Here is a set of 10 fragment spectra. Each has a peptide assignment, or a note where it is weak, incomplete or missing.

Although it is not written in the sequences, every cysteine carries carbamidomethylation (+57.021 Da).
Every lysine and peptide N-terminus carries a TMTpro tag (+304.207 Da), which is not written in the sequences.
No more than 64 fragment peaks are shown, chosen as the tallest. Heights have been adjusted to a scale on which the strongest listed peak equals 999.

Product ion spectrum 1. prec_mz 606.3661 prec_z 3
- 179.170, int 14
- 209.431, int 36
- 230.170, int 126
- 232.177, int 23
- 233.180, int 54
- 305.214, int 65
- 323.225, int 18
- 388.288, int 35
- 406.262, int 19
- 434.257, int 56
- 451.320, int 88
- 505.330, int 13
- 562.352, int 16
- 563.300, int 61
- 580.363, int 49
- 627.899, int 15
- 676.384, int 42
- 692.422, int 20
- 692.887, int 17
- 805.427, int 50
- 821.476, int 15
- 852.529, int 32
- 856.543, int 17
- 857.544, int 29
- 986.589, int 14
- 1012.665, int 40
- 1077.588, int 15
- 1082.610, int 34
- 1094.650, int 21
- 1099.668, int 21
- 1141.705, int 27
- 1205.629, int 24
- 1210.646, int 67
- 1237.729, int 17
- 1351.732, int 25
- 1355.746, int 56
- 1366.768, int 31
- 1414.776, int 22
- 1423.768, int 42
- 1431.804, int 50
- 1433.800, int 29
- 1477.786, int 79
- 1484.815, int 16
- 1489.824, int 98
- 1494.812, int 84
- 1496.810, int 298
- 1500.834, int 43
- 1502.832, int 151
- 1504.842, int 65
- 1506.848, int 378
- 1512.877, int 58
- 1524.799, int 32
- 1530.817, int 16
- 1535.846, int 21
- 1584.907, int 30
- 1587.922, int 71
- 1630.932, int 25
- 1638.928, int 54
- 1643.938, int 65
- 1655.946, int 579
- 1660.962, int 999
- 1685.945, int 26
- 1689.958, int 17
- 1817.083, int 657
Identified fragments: 451.320 (y1); 580.363 (y2); 1012.665 (y3); 1141.705 (y4); 627.899 (y5++); 692.422 (y6++); 434.257 (b1); 563.300 (b2); 676.384 (b3); 805.427 (b4); 1237.729 (b5); 1366.768 (b6); 562.352 (y2-H2O); 406.262 (a1); 1817.083 (precursor); 305.214 (intact tag)
Peptide candidates:
- EELEKEK: medium, 80%
- EEIEKEK: very low, 10%

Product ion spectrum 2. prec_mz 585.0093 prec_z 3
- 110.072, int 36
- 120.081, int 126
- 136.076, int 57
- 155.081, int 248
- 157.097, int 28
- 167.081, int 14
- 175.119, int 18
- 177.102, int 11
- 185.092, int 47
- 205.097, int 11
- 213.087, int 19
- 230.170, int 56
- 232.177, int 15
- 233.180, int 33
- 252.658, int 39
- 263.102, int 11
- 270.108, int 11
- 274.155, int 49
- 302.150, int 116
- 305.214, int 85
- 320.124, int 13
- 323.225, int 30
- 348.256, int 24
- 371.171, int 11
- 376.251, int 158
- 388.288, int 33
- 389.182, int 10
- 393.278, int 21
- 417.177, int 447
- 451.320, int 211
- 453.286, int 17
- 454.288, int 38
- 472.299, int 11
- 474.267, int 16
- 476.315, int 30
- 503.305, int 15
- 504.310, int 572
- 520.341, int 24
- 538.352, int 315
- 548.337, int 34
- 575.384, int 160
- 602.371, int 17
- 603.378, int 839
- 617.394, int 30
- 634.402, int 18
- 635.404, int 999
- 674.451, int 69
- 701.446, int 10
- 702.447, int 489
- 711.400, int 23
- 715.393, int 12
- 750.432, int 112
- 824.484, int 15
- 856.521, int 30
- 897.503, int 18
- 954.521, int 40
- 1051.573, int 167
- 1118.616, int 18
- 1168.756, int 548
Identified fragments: 451.320 (y1); 538.352 (y2); 635.404 (y3); 750.432 (y4); 897.503 (y5); 954.521 (y6); 1051.573 (y7); 376.251 (b1); 504.310 (b2); 603.378 (b3); 702.447 (b4); 856.521 (b6); 1118.616 (b8); 520.341 (y2-H2O); 617.394 (y3-H2O); 348.256 (a1); 476.315 (a2); 575.384 (a3); 674.451 (a4); 155.081 (internal PG); 157.097 (internal PS-CO); 167.081 (internal PS-H2O); 177.102 (internal GF-CO); 185.092 (internal PS); 205.097 (internal GF); 213.087 (internal DP); 263.102 (internal FD); 302.150 (internal PGF); 320.124 (internal GFD); 417.177 (internal PGFD); 120.081 (Imm-F); 305.214 (intact tag)
Peptide candidates:
- AQVVPGFDPSK: high, 99%

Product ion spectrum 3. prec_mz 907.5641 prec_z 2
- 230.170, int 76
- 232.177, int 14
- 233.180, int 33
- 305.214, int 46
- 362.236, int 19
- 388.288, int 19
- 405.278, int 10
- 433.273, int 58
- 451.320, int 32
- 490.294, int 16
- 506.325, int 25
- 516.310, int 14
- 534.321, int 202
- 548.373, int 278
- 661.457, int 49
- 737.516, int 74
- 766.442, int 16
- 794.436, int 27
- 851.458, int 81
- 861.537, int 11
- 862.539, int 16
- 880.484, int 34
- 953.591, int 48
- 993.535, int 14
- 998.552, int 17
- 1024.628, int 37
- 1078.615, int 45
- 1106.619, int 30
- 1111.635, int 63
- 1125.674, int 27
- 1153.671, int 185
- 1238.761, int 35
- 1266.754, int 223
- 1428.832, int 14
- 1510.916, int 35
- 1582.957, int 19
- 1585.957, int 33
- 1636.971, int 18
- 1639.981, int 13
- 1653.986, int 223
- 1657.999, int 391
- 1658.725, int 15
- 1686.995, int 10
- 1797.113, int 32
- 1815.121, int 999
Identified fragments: 451.320 (y1); 548.373 (y2); 661.457 (y3); 861.537 (y5); 737.516 (b1); 953.591 (b3); 1024.628 (b4); 1153.671 (b5); 1266.754 (b6); 1125.674 (a5); 1238.761 (a6); 305.214 (intact tag)
Peptide candidates:
- KSEAELPK: high, 99%

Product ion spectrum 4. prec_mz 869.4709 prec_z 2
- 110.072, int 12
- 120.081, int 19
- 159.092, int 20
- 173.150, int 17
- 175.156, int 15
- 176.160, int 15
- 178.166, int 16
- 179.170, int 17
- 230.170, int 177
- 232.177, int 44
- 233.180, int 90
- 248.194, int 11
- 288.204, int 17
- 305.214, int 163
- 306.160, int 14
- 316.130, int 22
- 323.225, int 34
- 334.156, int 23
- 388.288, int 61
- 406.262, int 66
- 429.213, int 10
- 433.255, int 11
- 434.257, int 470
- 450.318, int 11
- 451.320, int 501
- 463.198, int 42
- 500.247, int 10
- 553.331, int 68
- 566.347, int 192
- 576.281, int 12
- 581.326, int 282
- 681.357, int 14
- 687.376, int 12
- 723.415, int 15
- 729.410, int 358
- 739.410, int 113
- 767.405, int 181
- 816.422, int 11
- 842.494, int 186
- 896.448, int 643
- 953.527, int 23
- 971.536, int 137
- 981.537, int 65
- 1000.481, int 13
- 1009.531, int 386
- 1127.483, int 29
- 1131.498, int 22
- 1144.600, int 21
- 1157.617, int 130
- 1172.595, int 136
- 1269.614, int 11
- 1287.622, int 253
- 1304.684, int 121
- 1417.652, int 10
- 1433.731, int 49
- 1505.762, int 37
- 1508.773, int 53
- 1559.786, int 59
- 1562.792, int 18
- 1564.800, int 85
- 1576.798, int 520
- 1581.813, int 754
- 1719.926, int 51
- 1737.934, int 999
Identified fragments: 451.320 (y1); 566.347 (y2); 729.410 (y3); 842.494 (y4); 971.536 (y5); 1157.617 (y6); 1304.684 (y7); 434.257 (b1); 581.326 (b2); 767.405 (b3); 896.448 (b4); 1009.531 (b5); 1172.595 (b6); 1287.622 (b7); 953.527 (y5-H2O); 1269.614 (b7-H2O); 406.262 (a1); 553.331 (a2); 739.410 (a3); 981.537 (a5); 1144.600 (a6); 1737.934 (precursor); 306.160 (internal FW-CO); 316.130 (internal WE); 334.156 (internal FW); 429.213 (internal WEI); 463.198 (internal FWE); 576.281 (internal FWEI); 120.081 (Imm-F); 159.092 (Imm-W); 305.214 (intact tag)
Peptide candidates:
- EFWEIYDK: high, 99%

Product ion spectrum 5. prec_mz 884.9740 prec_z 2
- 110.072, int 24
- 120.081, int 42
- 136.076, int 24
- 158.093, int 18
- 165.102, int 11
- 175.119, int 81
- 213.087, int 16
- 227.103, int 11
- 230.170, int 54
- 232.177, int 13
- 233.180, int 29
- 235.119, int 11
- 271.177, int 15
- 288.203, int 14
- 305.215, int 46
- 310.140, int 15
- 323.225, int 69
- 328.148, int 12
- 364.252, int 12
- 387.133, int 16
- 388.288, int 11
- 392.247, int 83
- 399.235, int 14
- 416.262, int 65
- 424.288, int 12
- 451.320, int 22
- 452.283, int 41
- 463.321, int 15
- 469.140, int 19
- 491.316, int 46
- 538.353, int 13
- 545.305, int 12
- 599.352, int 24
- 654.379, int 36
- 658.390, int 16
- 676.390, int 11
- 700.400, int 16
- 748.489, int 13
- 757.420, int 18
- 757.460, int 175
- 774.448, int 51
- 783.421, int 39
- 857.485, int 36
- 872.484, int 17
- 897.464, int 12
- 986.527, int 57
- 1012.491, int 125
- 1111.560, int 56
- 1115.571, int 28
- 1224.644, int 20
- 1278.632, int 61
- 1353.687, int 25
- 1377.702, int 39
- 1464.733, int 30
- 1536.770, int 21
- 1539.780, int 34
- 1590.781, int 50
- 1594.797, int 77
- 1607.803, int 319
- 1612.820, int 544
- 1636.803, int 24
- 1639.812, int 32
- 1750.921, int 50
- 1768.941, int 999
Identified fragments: 175.119 (y1); 288.203 (y2); 416.262 (y3); 545.305 (y4); 658.390 (y5); 757.460 (y6); 872.484 (y7); 986.527 (y8); 1115.571 (y9); 1278.632 (y10); 1377.702 (y11); 392.247 (b1); 491.316 (b2); 654.379 (b3); 783.421 (b4); 897.464 (b5); 1012.491 (b6); 1111.560 (b7); 1224.644 (b8); 1353.687 (b9); 158.093 (y1-NH3); 271.177 (y2-NH3); 399.235 (y3-NH3); 364.252 (a1); 463.321 (a2); 1768.941 (precursor); 136.076 (Imm-Y); 305.215 (intact tag)
Peptide candidates:
- SVYENDVLEQLR: high, 99%

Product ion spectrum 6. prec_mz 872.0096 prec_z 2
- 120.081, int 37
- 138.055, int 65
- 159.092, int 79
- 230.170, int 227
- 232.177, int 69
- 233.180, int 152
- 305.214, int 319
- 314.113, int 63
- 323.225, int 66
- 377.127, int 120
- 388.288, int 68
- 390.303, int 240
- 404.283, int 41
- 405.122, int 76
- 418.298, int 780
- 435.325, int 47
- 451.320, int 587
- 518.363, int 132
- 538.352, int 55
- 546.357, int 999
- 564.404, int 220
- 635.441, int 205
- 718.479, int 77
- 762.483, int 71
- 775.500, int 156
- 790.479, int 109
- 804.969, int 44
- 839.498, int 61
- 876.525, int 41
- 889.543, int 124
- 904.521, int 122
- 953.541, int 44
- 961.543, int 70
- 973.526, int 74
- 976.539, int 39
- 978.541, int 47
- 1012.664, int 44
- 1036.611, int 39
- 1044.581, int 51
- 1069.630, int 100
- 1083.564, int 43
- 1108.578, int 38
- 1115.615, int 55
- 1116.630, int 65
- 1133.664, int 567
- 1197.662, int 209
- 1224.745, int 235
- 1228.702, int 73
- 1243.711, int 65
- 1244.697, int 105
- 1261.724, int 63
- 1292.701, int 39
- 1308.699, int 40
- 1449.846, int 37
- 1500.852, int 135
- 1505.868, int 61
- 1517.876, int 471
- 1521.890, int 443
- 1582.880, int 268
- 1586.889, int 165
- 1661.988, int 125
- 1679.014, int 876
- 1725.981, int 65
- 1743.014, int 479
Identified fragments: 451.320 (y1); 564.404 (y2); 635.441 (y3); 839.498 (y5); 953.541 (y6); 1197.662 (y8); 418.298 (b1); 546.357 (b2); 790.479 (b4); 904.521 (b5); 961.543 (b6); 1108.578 (b7); 1292.701 (b9); 718.479 (y4-CH4SO); 775.500 (y5-CH4SO); 889.543 (y6-CH4SO); 1036.611 (y7-CH4SO); 1133.664 (y8-CH4SO); 1261.724 (y9-CH4SO); 1308.699 (y9-NH3); 1044.581 (b7-CH4SO); 1115.615 (b8-CH4SO); 1228.702 (b9-CH4SO); 390.303 (a1); 518.363 (a2); 762.483 (a4); 876.525 (a5); 1743.014 (precursor); 120.081 (Imm-F); 305.214 (intact tag)
Peptide candidates:
- LQPFNGM(+15.99)ALK: high, 99%

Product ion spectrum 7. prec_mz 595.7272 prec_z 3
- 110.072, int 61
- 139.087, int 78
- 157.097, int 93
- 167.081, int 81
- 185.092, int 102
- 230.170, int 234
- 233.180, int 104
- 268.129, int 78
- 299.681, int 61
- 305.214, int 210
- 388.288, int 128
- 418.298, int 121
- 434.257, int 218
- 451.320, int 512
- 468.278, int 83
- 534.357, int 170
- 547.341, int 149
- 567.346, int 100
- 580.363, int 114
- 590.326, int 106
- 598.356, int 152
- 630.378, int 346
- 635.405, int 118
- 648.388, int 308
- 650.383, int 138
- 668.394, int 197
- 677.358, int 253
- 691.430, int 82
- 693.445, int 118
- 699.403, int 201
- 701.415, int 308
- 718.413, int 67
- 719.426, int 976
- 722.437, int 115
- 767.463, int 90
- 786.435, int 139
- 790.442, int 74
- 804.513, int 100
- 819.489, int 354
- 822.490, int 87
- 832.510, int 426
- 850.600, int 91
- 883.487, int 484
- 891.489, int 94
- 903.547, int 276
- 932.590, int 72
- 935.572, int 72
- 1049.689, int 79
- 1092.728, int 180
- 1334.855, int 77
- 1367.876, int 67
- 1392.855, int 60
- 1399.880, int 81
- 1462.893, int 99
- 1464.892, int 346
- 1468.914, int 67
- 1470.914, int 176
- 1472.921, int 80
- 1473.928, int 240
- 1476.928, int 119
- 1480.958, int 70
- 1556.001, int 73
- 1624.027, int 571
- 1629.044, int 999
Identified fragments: 451.320 (y1); 580.363 (y2); 693.445 (y3); 822.490 (y4); 935.572 (y5); 1367.876 (y6); 418.298 (b1); 850.600 (b2); 1092.728 (b4); 1334.855 (b6); 305.214 (intact tag)
Peptide candidates:
- LKLEIEK: medium, 75%
- LKIEIEK: very low, 10%
- LKLELEK: very low, 10%

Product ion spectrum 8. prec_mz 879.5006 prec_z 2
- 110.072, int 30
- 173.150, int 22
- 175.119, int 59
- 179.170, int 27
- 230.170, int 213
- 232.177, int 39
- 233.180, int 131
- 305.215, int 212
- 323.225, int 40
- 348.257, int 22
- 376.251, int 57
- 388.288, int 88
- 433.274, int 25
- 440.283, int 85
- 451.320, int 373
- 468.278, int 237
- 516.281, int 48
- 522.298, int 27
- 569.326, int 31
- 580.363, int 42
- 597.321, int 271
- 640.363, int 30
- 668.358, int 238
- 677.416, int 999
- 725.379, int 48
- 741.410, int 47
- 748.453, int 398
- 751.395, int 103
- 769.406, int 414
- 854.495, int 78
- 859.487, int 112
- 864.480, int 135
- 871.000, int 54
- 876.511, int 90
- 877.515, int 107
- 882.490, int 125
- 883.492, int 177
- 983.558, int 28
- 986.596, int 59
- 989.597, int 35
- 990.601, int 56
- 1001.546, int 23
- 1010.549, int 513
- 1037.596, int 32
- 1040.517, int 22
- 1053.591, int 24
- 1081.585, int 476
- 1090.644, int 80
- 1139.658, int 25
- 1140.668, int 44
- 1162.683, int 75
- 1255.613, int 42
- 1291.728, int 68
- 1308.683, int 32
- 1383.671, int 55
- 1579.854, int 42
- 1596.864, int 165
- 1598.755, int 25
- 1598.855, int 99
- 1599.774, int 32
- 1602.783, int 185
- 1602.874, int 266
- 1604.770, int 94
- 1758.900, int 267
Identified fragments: 451.320 (y1); 580.363 (y2); 677.416 (y3); 748.453 (y4); 876.511 (y5); 989.597 (y6); 1090.644 (y7); 468.278 (b1); 597.321 (b2); 668.358 (b3); 769.406 (b4); 882.490 (b5); 1010.549 (b6); 1081.585 (b7); 859.487 (y5-NH3); 751.395 (b4-H2O); 864.480 (b5-H2O); 440.283 (a1); 569.326 (a2); 640.363 (a3); 741.410 (a4); 854.495 (a5); 1053.591 (a7); 305.215 (intact tag)
Peptide candidates:
- YEATIQAPEK: high, 99%

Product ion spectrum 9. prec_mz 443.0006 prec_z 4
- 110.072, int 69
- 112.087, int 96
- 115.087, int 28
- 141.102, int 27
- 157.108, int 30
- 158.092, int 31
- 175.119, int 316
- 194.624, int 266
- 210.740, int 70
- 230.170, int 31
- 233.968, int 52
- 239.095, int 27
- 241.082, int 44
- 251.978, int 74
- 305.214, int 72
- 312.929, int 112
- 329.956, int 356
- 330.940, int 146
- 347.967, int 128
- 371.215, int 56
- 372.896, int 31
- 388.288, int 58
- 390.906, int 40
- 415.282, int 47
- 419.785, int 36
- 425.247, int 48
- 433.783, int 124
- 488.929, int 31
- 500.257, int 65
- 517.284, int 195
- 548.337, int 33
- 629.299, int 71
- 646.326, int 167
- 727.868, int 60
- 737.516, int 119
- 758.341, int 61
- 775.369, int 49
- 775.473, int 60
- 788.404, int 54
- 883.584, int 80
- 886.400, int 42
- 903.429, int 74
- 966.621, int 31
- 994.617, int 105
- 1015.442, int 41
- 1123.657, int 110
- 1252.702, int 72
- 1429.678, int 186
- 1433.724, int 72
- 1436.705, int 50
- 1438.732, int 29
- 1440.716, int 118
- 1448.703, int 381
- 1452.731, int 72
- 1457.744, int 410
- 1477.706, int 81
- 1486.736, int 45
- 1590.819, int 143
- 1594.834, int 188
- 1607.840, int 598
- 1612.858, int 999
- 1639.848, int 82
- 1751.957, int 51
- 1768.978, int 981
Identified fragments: 175.119 (y1); 194.624 (y3++); 517.284 (y4); 646.326 (y5); 775.369 (y6); 903.429 (y7); 737.516 (b1); 433.783 (b2++); 994.617 (b3); 1123.657 (b4); 1252.702 (b5); 157.108 (y1-H2O); 158.092 (y1-NH3); 371.215 (y3-NH3); 500.257 (y4-NH3); 629.299 (y5-NH3); 758.341 (y6-NH3); 886.400 (y7-NH3); 1015.442 (y8-NH3); 966.621 (a3); 1768.978 (precursor); 112.087 (Imm-R-NH3); 305.214 (intact tag)
Peptide candidates:
- KEQEEEGRR: high, 99%

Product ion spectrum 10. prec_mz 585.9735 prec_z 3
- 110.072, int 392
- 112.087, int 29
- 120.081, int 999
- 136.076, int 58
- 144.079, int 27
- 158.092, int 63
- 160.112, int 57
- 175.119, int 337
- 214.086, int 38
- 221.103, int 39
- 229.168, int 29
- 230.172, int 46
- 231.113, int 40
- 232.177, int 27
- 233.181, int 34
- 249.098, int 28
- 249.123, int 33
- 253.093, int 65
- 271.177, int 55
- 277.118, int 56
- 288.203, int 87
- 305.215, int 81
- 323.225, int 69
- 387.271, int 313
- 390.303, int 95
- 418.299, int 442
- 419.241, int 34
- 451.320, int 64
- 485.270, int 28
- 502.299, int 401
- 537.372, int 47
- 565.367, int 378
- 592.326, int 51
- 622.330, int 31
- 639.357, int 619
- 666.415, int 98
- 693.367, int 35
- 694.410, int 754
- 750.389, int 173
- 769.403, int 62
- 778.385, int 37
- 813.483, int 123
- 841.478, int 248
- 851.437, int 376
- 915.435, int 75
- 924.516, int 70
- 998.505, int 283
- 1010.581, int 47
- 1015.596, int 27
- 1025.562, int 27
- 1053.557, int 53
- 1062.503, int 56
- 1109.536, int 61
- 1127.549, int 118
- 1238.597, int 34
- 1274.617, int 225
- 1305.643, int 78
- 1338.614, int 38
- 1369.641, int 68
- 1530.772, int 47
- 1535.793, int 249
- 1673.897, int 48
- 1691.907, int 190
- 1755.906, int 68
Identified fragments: 175.119 (y1); 288.203 (y2); 387.271 (y3); 502.299 (y4); 639.357 (y5); 915.435 (y7); 1062.503 (y8); 1338.614 (y10); 418.299 (b1); 565.367 (b2); 694.410 (b3); 841.478 (b4); 1369.641 (b8); 158.092 (y1-NH3); 271.177 (y2-NH3); 485.270 (y4-NH3); 622.330 (y5-NH3); 750.389 (y6-H2O); 851.437 (y7-CH4SO); 998.505 (y8-CH4SO); 1127.549 (y9-CH4SO); 1274.617 (y10-CH4SO); 924.516 (b5-CH4SO); 1053.557 (b6-CH4SO); 1305.643 (b8-CH4SO); 390.303 (a1); 537.372 (a2); 666.415 (a3); 813.483 (a4); 1755.906 (precursor); 249.123 (internal FE-CO); 253.093 (internal HD); 277.118 (internal FE); 110.072 (Imm-H); 112.087 (Imm-R-NH3); 120.081 (Imm-F); 305.215 (intact tag)
Peptide candidates:
- LFEFM(+15.99)EHDVLR: high, 99%

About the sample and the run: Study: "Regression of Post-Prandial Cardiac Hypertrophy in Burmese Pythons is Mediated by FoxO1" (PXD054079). The sample was sourced from Python bivittatus. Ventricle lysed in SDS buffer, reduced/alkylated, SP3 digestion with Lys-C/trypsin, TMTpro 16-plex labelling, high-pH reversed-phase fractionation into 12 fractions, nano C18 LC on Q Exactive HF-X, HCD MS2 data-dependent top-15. Digestion was done with trypsin. Data were collected on Q Exactive HF-X. The peak lists were processed by MaxQuant, which moves fragments of known charge to their 1+ m/z.